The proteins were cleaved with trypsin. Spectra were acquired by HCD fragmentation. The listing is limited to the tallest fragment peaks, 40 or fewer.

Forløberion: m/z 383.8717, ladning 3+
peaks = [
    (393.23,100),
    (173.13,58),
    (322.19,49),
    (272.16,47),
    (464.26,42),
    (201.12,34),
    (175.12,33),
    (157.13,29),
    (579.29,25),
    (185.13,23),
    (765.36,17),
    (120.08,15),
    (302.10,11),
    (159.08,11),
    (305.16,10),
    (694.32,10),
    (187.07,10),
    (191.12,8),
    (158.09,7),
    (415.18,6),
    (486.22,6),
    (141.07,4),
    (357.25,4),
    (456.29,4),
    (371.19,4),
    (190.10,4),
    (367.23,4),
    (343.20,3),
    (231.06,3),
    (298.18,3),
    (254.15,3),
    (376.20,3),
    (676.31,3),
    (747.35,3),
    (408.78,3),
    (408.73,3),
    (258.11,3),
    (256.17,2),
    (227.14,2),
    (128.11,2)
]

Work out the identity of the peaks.
175.12 y1, 322.19 y2, 393.23 y3, 464.26 y4, 579.29 y5, 694.32 y6, 765.36 y7, 201.12 b2, 272.16 b3, 456.29 b5, 158.09 y1-NH3, 305.16 y2-NH3, 376.20 y3-NH3, 676.31 y6-H2O, 747.35 y7-H2O, 254.15 b3-H2O, 367.23 b4-H2O, 173.13 a2, 157.13 internal LA-CO, 159.08 internal AD-CO, 185.13 internal LA, 187.07 internal AD, 231.06 internal DD, 256.17 internal ALA, 258.11 internal DAA, 302.10 internal ADD, 371.19 internal ALAD, 415.18 internal LADD, 120.08 imm(F)

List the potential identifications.
SLALADDAAFR, firm

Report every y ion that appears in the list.
y1, y2, y3, y4, y5, y6 and y7.

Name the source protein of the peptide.
Tuberoinfundibular peptide of 39 residues (PTH2, Q96A98), residues 62 to 72.

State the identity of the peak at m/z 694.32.
The peak at m/z 694.32 is the ion y6, which here means the last 6 residues (DDAAFR), charge 1+.

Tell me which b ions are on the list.
b2, b3 and b5.